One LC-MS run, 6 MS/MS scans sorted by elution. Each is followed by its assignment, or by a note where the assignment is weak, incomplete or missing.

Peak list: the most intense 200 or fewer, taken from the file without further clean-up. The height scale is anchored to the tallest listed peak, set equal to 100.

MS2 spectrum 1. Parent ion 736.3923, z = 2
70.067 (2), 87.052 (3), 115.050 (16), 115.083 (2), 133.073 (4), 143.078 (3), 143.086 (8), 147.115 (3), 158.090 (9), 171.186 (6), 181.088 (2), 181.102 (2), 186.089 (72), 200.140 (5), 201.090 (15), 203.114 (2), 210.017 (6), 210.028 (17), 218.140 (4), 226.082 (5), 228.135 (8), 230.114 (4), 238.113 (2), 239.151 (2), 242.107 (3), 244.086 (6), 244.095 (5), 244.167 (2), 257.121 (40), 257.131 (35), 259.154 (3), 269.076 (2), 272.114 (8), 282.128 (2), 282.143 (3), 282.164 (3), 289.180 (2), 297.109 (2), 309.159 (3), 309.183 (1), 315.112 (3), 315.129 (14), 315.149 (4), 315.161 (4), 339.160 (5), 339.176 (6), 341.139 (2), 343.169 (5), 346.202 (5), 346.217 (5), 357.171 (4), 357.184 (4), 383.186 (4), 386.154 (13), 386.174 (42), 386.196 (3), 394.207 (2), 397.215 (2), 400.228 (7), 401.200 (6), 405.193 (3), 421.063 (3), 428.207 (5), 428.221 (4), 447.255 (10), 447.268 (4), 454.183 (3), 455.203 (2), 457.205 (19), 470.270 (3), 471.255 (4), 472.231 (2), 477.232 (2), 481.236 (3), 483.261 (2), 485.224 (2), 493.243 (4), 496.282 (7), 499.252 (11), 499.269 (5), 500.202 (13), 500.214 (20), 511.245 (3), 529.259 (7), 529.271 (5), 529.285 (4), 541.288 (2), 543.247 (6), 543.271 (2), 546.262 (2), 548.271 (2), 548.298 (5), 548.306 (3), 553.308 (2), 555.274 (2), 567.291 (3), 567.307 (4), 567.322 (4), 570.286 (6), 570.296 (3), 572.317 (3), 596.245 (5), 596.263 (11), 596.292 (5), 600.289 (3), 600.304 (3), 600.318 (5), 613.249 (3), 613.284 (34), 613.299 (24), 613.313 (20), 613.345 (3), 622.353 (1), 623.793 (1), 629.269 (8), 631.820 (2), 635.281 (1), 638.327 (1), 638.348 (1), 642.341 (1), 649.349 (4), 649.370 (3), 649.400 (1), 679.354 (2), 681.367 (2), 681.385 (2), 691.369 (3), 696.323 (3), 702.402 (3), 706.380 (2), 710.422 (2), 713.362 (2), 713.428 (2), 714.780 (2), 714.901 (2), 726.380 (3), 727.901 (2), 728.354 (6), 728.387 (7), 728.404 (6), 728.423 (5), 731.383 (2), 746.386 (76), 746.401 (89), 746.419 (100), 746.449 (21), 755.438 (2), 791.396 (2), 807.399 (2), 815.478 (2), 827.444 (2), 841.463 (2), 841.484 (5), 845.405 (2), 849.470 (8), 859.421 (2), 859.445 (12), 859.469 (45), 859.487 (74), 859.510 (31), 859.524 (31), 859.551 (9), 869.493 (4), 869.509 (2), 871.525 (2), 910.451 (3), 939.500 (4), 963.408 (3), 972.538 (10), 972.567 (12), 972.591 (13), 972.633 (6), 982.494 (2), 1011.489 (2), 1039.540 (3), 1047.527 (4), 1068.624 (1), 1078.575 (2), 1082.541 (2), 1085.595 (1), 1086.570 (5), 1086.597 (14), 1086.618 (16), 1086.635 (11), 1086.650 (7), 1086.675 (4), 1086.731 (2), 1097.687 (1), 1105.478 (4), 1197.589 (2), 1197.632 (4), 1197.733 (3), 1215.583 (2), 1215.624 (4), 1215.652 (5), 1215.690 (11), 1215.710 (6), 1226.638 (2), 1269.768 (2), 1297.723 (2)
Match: none found

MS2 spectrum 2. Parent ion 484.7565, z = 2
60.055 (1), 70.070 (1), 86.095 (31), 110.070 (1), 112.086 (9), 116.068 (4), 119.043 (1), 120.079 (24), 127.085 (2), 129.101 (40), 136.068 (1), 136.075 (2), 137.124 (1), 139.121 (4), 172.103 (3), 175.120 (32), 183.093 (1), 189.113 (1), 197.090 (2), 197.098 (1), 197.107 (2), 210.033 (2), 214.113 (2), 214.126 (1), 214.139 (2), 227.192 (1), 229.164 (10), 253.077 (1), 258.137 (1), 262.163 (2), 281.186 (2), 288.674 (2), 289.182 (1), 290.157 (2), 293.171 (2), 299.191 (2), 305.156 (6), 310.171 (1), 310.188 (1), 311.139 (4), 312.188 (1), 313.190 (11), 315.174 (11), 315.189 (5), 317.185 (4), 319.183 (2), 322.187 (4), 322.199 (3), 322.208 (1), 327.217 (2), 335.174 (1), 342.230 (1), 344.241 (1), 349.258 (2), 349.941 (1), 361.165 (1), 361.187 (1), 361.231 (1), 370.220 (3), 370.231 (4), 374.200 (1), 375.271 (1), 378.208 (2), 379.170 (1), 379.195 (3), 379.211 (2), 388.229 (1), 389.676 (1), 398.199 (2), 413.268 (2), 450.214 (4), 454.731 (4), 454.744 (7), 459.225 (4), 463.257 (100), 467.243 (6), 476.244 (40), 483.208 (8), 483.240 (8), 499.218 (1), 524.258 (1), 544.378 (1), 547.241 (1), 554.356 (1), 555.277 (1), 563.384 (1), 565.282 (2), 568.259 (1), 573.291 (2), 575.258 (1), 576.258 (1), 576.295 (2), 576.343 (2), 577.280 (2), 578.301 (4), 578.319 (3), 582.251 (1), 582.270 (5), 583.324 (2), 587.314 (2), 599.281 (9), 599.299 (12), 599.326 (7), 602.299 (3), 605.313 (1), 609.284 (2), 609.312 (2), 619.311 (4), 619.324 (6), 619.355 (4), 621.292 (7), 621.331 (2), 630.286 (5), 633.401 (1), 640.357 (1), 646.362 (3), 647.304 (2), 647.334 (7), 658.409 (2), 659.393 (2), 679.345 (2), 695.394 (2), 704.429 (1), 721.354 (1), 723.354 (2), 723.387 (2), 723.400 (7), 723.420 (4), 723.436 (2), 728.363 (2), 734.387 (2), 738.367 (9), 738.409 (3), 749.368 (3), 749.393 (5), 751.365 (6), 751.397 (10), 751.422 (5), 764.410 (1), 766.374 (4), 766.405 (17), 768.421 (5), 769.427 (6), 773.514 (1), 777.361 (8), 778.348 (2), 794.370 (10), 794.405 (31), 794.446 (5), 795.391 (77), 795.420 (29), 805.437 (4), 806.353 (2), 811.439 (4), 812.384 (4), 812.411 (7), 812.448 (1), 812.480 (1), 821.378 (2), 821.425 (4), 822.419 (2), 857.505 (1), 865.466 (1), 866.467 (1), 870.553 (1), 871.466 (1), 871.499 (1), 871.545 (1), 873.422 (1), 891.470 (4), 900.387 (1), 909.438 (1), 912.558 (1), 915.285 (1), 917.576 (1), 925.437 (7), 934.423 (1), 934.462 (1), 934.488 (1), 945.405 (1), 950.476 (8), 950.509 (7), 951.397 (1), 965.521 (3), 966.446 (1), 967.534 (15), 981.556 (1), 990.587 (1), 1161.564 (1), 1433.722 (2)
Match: none found

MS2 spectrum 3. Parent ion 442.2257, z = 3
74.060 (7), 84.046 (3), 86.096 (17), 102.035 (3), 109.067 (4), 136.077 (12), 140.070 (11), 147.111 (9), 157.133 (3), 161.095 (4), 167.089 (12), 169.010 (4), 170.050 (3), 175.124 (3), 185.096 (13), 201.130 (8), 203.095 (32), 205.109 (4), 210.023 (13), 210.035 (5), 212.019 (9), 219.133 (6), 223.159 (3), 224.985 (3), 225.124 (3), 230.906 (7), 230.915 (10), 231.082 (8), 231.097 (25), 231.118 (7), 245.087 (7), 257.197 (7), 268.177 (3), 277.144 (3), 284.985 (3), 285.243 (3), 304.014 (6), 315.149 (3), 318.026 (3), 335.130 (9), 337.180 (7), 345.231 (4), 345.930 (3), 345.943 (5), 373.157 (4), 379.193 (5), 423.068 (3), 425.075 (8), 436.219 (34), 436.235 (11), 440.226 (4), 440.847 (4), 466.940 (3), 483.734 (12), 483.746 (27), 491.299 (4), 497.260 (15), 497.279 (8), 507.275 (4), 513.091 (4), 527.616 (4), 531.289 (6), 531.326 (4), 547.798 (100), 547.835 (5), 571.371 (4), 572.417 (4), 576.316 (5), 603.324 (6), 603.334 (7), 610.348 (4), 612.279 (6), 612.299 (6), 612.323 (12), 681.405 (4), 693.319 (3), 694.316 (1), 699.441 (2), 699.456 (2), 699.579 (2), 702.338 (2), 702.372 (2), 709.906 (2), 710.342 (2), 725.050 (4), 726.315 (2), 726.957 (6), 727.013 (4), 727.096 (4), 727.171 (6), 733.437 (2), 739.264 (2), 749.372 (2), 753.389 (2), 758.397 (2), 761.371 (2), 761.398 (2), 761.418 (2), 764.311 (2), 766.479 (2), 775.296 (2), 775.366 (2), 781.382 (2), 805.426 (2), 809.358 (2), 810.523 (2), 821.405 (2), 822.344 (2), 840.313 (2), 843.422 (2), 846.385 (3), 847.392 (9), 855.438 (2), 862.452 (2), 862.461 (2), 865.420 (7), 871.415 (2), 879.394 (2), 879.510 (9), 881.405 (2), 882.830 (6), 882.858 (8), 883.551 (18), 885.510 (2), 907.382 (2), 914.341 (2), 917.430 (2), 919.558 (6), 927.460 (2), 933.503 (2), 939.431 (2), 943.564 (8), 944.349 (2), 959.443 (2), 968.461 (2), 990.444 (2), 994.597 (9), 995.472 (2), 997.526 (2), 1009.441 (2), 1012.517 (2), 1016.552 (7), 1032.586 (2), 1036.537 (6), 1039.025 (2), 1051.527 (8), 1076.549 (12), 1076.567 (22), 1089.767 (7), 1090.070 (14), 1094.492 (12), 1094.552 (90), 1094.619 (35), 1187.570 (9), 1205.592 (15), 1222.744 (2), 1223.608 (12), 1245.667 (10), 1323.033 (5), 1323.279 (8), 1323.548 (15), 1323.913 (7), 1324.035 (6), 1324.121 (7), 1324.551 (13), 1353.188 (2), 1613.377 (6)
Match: unidentified

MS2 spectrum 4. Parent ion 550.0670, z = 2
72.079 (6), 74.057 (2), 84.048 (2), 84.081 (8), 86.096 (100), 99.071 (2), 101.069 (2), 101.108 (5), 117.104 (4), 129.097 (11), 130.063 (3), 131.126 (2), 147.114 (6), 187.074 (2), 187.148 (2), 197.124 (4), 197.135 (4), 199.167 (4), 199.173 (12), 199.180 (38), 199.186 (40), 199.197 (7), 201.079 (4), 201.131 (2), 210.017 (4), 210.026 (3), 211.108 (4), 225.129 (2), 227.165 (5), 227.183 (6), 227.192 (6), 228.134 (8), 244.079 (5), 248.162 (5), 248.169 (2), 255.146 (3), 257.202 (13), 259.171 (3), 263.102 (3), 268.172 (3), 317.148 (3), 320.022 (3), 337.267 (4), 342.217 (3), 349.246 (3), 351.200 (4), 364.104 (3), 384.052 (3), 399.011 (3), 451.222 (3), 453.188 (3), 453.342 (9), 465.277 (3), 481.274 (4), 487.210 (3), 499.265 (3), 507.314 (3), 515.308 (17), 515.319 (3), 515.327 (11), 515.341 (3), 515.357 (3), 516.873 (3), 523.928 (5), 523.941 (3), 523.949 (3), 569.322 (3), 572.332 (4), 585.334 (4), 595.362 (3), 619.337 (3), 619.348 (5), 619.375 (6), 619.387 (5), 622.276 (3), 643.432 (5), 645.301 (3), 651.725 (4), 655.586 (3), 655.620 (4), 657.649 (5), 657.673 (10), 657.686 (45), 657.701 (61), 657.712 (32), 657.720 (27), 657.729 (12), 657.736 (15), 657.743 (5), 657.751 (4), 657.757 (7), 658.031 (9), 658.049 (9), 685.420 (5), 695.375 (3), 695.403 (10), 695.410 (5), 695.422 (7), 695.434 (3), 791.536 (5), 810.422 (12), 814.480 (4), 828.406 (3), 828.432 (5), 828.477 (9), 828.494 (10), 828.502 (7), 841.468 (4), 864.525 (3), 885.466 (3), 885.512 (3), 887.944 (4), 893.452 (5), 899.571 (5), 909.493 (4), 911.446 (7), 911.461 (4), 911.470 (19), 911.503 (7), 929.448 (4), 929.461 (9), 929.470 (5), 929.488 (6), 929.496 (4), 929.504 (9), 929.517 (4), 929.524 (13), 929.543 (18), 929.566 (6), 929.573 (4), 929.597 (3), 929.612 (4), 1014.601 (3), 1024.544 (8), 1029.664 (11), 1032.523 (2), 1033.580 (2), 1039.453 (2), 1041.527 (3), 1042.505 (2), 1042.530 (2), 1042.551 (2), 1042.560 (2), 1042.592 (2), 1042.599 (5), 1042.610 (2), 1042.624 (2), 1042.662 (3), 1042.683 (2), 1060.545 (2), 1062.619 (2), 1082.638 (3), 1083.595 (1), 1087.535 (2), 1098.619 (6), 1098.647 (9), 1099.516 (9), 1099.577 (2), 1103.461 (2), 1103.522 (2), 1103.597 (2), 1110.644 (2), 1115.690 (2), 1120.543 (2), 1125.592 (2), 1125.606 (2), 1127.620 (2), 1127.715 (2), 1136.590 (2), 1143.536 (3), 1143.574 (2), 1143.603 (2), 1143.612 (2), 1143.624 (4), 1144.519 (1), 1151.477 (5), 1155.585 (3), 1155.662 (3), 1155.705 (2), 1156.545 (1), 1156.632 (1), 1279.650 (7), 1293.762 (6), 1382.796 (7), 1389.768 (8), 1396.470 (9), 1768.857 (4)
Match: unassigned

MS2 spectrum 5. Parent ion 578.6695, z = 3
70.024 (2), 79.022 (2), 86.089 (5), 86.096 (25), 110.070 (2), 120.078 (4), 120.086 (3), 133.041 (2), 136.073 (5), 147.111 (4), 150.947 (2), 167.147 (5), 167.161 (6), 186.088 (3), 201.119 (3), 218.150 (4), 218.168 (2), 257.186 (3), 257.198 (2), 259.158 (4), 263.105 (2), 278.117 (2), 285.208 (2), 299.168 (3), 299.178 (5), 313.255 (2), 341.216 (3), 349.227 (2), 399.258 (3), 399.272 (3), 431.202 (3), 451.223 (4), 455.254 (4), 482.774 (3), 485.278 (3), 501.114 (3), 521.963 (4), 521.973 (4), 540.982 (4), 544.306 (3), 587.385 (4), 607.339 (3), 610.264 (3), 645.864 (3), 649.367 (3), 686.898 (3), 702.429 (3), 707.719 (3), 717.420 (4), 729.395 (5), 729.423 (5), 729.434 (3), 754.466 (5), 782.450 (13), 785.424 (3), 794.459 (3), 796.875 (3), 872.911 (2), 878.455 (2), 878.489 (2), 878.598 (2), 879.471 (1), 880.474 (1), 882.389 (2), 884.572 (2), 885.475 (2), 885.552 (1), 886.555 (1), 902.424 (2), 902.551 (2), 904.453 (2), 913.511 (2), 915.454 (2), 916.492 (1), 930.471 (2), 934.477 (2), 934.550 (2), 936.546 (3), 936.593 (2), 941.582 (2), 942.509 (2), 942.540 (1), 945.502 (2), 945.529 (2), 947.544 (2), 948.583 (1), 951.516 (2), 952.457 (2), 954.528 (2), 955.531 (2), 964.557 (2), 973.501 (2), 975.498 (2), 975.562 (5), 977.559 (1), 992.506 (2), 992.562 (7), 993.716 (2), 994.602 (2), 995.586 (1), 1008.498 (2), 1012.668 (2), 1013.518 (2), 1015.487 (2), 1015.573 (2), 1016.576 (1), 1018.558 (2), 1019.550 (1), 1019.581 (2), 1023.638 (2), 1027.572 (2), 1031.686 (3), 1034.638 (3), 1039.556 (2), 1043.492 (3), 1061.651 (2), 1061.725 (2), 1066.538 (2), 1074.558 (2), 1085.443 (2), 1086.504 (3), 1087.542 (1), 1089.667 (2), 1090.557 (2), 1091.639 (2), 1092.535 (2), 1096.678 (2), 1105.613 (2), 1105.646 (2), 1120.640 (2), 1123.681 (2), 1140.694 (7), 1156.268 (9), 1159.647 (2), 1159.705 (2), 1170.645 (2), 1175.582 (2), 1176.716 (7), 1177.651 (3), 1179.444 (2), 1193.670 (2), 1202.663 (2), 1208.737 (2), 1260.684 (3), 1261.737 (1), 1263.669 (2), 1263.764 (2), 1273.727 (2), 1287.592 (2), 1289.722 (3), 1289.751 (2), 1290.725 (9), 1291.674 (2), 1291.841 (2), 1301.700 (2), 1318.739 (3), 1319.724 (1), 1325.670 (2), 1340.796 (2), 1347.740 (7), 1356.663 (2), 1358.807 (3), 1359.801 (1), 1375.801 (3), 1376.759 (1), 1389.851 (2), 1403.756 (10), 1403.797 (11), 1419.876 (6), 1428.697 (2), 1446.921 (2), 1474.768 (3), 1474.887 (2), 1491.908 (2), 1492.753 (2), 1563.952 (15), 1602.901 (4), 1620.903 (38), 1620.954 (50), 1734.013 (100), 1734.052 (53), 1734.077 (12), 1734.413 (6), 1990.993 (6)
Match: LGGSAAHERLLLANLAK (0.85)
Monoisotopic mass: 1732.9948 Da; Matched intensity: 17%; Backbone bonds with an ion: 9 of 16; Protein: Large ribosomal subunit protein bL17 (rplQ, A0A2U8NMD8)
Fragment matches: imm. L/I (86.096) | imm. H (110.070) | y(1)+ (147.111) | y(2)-NH3+ (201.119) | y(2)+ (218.150) | y(15)+++ (521.963) | b(11)-H2O++ (544.306) | y(15)++ (782.450) | b(16)++ (794.459) | b(10)-NH3+ (975.498) | b(10)+ (992.506) | b(11)+ (1105.613) | y(10)-NH3+ (1123.681) | y(10)+ (1140.694) | b(13)+ (1289.722) | b(14)+ (1403.756) | y(16)-H2O+ (1602.901) | y(16)+ (1620.903)

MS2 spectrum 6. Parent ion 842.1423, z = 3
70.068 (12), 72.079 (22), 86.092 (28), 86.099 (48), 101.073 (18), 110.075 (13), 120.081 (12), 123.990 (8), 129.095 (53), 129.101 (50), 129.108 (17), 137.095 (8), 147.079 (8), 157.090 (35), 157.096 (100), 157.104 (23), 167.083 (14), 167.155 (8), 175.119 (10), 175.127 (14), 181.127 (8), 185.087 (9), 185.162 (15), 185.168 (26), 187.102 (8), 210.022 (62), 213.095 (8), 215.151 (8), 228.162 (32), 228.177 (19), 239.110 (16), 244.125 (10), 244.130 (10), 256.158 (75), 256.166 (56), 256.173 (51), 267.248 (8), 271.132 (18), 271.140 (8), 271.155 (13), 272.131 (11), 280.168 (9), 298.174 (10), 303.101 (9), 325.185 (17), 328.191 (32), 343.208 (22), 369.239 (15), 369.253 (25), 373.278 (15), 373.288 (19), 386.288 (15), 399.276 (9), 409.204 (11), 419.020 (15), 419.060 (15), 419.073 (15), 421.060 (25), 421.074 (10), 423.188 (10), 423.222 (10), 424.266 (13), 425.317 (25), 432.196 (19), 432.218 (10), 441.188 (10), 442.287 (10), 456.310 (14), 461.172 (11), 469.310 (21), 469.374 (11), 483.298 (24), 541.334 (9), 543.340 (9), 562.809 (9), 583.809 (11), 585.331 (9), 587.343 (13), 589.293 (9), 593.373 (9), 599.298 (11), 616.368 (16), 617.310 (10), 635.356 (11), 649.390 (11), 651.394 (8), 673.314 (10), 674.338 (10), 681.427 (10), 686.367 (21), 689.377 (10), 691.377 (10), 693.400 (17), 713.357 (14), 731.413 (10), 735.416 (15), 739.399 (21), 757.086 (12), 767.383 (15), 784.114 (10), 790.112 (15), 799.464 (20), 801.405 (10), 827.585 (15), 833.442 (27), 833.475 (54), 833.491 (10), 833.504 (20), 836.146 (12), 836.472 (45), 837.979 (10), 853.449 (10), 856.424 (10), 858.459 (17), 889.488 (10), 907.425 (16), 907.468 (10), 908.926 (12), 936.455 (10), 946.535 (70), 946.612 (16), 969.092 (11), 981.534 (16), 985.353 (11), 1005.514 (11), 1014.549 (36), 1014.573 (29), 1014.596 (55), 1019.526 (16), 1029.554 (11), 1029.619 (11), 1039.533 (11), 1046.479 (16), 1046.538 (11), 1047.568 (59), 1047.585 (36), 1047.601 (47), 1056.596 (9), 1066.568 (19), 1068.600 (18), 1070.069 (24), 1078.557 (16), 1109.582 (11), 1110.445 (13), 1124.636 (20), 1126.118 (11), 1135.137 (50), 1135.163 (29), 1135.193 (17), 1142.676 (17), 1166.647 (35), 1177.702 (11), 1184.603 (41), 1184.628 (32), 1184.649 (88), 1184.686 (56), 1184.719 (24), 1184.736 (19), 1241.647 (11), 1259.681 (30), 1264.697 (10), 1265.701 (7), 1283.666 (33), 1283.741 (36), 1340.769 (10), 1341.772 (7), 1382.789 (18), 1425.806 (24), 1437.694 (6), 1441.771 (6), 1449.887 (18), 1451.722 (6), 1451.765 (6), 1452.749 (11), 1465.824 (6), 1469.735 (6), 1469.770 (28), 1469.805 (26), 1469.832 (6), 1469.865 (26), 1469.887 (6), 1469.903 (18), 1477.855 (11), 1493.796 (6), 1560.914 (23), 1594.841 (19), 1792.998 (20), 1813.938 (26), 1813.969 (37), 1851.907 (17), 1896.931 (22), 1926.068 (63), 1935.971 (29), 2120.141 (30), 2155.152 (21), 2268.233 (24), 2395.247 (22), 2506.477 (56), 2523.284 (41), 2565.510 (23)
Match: no peptide assigned

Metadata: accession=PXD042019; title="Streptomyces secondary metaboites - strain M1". The sample was taken from Streptomyces globisporus. A Streptomyces globisporus isolate (strain M1) from the rhizosphere of a traditional medicinal plant was characterised as a source of antimicrobial secondary metabolites. Its intracellular proteome from mycelium of a three-day broth culture was profiled by a single label-free shotgun proteomics run. Conditions of this sample: strain: M1 (rhizosphere isolate); material: mycelium (intracellular proteins); time: 3 days; extract: tryptic/Lys-C peptides of TCA-precipitated protein. Digestion of the proteins employed trypsin. Instrument for these spectra: TripleTOF 5600.